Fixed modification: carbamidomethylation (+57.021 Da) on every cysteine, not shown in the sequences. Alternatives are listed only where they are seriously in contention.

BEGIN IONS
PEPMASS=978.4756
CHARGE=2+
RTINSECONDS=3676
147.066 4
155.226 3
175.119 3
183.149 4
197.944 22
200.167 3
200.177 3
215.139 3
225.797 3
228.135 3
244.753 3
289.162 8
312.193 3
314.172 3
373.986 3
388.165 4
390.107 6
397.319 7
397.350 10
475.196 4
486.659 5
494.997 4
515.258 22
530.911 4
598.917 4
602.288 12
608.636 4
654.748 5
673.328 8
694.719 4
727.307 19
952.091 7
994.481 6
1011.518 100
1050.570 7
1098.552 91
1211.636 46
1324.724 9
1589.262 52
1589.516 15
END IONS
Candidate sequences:
1) EIDCNLLSPLQASPENR | 99%
Modified residues: only the fixed ones | Chemical formula: C81H134N24O30S | Calculated mass: 1954.9418 Da | Intensity explained: 63% | Taxon: Schistosoma mansoni | Order not fixed by the main ion series: E1-N5, P9-Q11, P14-E15
Peak identities: 175.119 -> y_1, 289.162 -> y_2, 515.258 -> y_4, 602.288 -> y_5, 673.328 -> y_6, 1011.518 -> y_9, 1098.552 -> y_10, 1211.636 -> y_11, 1324.724 -> y_12, 727.307 -> b_6-H2O, 215.139 -> a_2, 228.135 -> internal NL, 388.165 -> internal CNL, 390.107 -> internal DCN

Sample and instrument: The sample was prepared from Schistosoma mansoni. Digested with trypsin. The spectra were recorded on Q Exactive HF.